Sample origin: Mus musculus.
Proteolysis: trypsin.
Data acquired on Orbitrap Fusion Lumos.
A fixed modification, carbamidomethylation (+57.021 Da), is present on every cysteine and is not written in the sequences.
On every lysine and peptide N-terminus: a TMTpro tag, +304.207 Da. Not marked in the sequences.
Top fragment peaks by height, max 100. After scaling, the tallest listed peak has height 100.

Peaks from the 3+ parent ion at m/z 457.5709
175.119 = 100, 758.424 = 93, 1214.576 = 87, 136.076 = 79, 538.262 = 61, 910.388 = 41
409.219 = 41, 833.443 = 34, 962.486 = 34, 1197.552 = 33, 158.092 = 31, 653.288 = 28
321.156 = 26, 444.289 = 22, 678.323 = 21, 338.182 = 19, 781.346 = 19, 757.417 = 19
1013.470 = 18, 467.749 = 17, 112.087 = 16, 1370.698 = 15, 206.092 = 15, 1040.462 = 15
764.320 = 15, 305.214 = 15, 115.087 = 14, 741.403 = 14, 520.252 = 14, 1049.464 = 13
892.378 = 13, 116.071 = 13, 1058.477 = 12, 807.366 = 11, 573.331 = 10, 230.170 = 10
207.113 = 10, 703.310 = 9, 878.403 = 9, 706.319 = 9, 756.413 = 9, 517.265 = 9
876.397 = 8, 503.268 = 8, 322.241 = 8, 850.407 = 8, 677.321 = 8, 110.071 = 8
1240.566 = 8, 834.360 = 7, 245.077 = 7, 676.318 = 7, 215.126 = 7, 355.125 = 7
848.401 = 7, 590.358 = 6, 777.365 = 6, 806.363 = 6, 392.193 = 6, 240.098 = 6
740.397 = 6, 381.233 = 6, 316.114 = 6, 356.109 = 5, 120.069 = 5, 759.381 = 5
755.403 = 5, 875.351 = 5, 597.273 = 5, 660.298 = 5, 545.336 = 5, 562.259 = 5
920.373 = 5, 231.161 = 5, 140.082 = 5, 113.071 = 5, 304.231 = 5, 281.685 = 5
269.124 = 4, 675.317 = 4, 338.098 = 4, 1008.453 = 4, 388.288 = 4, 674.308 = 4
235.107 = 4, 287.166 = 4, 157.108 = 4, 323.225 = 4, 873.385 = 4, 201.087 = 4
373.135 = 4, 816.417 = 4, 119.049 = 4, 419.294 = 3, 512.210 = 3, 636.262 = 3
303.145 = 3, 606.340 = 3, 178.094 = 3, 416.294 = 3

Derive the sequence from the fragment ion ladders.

Precursor: m/z 457.5709; charge: 3+; neutral mass: 1369.691 Da.

The y series goes from the C-terminus, and its starting value is water plus a proton (19.018):
y1 175.119: +156.101 = R
y2 338.182: +163.063 = Y
y3 409.219: +71.037 = A
y4 538.262: +129.043 = E
y5 653.288: +115.026 = D
y6 781.346: +128.058 = Q
y7 910.388: +129.042 = E
From the final y ion to the full peptide (MH+): 460.31 = R with the terminal +304.21

We read the b series from the N-terminus, starting from a proton (1.007):
b2 590.358: +589.351 = a gap that fits E + R, or V + W, after taking off the terminal +304.21 (order open)
b4 833.443: +243.085 = a gap that fits D + Q, or E + N, or G + W (order open)
b5 962.486: +129.043 = E
Delta (MH+ - H2O - last b): 390.20 = an unresolved gap

The spectrum is assigned to REQDEAYR, calculated mass 1369.691 Da.

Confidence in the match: 0.99
Explained peaks: [(112.087, "imm(R-NH3)"), (136.076, "imm(Y)"), (157.108, "y1-H2O"), (158.092, "y1-NH3"), (175.119, "y1"), (201.087, "internal EA"), (207.113, "internal AY-CO"), (231.161, "b1^2+"), (235.107, "internal AY"), (245.077, "internal DE"), (287.166, "b2-NH3^2+"), (305.214, "whole tag"), (316.114, "internal DEA"), (321.156, "y2-NH3"), (338.182, "y2"), (355.125, "internal EQD-H2O"), (373.135, "internal EQD"), (392.193, "y3-NH3"), (409.219, "y3"), (517.265, "b6^2+"), (520.252, "y4-H2O"), (538.262, "y4"), (573.331, "b2-NH3"), (590.358, "b2"), (636.262, "y5-NH3"), (653.288, "y5"), (764.320, "y6-NH3"), (781.346, "y6"), (816.417, "b4-NH3"), (833.443, "b4"), (892.378, "y7-H2O"), (910.388, "y7"), (962.486, "b5"), (1370.698, "parent")]